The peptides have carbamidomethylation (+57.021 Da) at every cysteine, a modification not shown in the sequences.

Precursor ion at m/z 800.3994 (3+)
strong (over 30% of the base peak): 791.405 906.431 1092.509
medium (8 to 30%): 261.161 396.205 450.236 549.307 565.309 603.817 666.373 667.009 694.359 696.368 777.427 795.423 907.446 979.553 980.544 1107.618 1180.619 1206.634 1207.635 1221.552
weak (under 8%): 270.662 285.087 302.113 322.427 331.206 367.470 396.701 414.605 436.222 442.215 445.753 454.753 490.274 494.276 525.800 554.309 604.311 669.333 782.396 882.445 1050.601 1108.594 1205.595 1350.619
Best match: ELGPAVEVLAAGAEWDPEAYGVR
Probability: 99%
Mods: none | Formula: C108H163N27O35 | Calculated monoisotopic mass: 2398.1805 Da | Error: -1.7 ppm | Matched intensity: 61% | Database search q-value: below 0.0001 | Precursor neutral mass: 2398.176 Da
Peaks accounted for:
331.21  y3
494.28  y4
565.31  y5
694.36  y6
791.41  y7
396.21  y7²⁺
906.43  y8
1092.51  y9
1221.55  y10
696.37  b7
795.42  b8
979.55  b10
1050.60  b11
1107.62  b12
450.24  b5-H2O
549.31  b6-H2O
777.43  b8-H2O
302.11  internal WD

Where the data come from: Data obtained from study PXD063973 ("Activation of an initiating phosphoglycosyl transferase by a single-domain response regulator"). The sample was obtained from Myxococcus xanthus DK 1622. Conditions of this sample: strain: DK1622 background; material: cells. Protein cleavage by trypsin. Peptides were fragmented with HCD and the spectra were recorded on Orbitrap Exploris 480.